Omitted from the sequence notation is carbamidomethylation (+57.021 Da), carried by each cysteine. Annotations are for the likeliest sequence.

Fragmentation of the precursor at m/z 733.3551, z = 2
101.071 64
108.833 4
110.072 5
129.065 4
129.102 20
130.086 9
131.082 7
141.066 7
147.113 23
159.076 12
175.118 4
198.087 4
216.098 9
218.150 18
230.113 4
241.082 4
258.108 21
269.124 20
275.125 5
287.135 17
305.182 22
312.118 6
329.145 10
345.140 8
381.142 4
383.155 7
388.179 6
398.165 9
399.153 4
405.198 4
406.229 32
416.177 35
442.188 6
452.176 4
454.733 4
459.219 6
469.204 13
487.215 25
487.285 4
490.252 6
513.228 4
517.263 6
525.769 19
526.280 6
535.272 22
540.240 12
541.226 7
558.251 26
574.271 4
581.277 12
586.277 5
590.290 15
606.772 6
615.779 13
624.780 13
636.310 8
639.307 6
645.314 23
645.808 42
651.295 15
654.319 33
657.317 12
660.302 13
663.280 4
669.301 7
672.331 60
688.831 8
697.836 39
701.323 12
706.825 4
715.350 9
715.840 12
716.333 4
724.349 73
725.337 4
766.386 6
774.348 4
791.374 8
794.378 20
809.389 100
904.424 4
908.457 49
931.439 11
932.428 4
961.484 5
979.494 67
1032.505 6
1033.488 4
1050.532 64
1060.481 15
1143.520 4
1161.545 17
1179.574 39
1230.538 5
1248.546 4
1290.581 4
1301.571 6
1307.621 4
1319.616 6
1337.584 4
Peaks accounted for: y1 +K 147.11 | y2 +A 218.15 | y3 +S 305.18 | y4 +T 406.23 | y5 +E 535.27 | y6 +H 672.33 | y7 +H 809.39 | y7(2+) 405.20 | y8 +V 908.46 | y8(2+) 454.73 | y9 +A 979.49 | y9(2+) 490.25 | y10 +A 1050.53 | y10(2+) 525.77 | y11 +E 1179.57 | y11(2+) 590.29 | y12 +Q 1307.62 | y12(2+) 654.32 | y13(2+) +S 697.84 | b2 +AS 159.08 | b3 +Q 287.14 | b4 +E 416.18 | b5 +A 487.22 | b6 +A 558.25 | b7 +V 657.32 | b8 +H 794.38 | b9 +H 931.44 | b10 +E 1060.48 | b12(2+) +TS 624.78 | b13(2+) +A 660.30 | y1-H2O 129.10 | y1-NH3 130.09 | y5-H2O 517.26 | y7-H2O 791.37 | y9-H2O 961.48 | y12-H2O(2+) 645.31 | y12-NH3(2+) 645.81 | y13-H2O(2+) 688.83 | b2-H2O 141.07 | b3-H2O 269.12 | b4-H2O 398.17 | b4-NH3 399.15 | b5-H2O 469.20 | b6-H2O 540.24 | b6-NH3 541.23 | b7-H2O 639.31 | b11-H2O 1143.52 | b12-H2O 1230.54 | b12-H2O(2+) 615.78 | b13-H2O(2+) 651.30 | a2 131.08 | a4 388.18 | a5 459.22 | a8 766.39 | prec-H2O(2+) 724.35 | SQ-H2O internal 198.09 | SQ internal 216.10 | QE-CO internal 230.11 | QE internal 258.11 | HH internal 275.13 | QEA internal 329.15 | SQE internal 345.14 | imm Q 101.07 | imm H 110.07
Leading candidate: ASQEAAVHHETSAK (0.99)
Modified residues: none
Monoisotopic mass: 1464.6957 Da
Intensity explained: 86%
Cleavages seen: 13 of 13
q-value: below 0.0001
Neutral mass: 1464.696 Da
Residues whose order the peaks leave open: none

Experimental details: The specimen is from Marchantia polymorpha. Experimental condition: run type: fraction series; material: thallus with rhizoids; pooled conditions: Tak-1, Tak-2, Mpfer-1, Mpmri-1; extract: strong cation exchange fractionation; fraction: SCX fraction 8. The protease here was trypsin. Acquisition details: instrument Q Exactive Plus, fragmentation HCD.